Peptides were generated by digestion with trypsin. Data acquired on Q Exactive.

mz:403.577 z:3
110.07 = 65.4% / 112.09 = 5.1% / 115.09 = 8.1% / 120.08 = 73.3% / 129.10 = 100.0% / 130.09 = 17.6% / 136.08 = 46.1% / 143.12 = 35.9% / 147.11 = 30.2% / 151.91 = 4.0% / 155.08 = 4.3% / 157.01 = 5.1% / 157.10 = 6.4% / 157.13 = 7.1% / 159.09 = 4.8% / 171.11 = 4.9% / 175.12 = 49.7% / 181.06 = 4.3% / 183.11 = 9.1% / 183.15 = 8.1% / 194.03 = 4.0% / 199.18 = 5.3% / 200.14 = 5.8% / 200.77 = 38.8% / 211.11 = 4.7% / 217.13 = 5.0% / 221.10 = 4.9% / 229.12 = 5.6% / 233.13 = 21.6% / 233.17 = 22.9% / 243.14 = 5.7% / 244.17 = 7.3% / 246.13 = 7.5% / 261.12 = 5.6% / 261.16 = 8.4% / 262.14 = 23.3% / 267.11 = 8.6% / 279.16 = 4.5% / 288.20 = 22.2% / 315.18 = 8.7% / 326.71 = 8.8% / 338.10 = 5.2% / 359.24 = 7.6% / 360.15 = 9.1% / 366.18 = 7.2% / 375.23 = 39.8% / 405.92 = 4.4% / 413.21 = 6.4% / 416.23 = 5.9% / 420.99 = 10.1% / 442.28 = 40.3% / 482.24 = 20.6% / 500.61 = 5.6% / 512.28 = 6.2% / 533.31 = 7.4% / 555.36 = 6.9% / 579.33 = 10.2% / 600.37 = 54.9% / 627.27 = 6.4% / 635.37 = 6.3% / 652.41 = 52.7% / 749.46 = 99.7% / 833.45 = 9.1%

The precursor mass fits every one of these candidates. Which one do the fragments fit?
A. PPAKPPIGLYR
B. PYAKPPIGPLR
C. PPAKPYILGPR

B

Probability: 0.99
Identified fragments: 112.09 (immonium R-NH3); 136.08 (immonium Y); 175.12 (y(1)); 233.13 (a(2)); 261.12 (b(2)); 279.16 (b(5)^2+); 288.20 (y(2)); 326.71 (y(6)^2+); 375.23 (y(7)^2+); 442.28 (y(4)); 555.36 (y(5)); 652.41 (y(6)); 749.46 (y(7))